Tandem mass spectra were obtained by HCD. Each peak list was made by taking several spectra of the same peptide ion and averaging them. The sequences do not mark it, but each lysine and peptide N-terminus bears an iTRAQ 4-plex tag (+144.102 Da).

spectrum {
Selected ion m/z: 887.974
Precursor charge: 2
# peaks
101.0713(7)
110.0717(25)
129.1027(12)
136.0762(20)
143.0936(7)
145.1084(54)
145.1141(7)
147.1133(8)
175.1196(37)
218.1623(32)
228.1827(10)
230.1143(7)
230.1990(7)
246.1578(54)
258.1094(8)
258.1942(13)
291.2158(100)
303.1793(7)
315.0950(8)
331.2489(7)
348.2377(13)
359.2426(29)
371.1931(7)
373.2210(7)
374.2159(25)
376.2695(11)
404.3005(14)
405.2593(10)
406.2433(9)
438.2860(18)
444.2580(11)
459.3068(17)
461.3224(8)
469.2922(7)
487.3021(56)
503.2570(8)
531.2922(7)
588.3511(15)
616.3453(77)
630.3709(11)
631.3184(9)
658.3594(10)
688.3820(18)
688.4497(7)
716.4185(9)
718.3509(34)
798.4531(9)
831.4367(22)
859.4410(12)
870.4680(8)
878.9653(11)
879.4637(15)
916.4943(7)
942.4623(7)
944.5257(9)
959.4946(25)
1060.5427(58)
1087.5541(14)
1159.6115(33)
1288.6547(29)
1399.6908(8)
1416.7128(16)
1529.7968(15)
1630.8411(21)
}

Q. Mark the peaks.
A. 175.12 y1; 303.18 y2; 374.22 y3; 503.26 y4; 631.32 y5; 718.35 y6; 831.44 y7; 959.49 y8; 1060.54 y9; 1159.61 y10; 1288.65 y11; 1416.71 y12; 1529.80 y13; 246.16 b1; 359.24 b2; 487.30 b3; 616.35 b4; 944.53 b7; 942.46 y8-NH3; 1399.69 y12-NH3; 469.29 b3-H2O; 798.45 b6-H2O; 218.16 a1; 331.25 a2; 459.31 a3; 588.35 a4; 878.97 p-H2O^2+; 879.46 p-NH3^2+; 230.11 internal TQ; 258.11 internal QE; 371.19 internal LQE; 101.07 immonium Q; 145.11 tag ion

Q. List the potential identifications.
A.
1. TLQEVTQLSQEAQR	99%

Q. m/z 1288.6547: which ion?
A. The signal at m/z 1288.6547 is annotated y11: the last 11 residues (EVTQLSQEAQR), charge 1+.